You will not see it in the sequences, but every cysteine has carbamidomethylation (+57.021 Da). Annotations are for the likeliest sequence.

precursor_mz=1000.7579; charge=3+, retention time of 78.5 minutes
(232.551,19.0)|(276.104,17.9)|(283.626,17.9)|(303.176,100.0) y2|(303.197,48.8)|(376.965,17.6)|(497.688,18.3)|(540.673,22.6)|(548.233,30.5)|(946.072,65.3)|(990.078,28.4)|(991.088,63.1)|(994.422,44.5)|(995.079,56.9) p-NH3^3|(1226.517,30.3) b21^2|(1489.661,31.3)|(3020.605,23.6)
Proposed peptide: HGM[Oxidation]DEFISSNPCNFDHASLFEM[Oxidation]VQR - uncertain, 55%

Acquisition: The protein sample was treated with trypsin for digestion. Tandem mass spectra were obtained on Q Exactive HF by means of HCD fragmentation.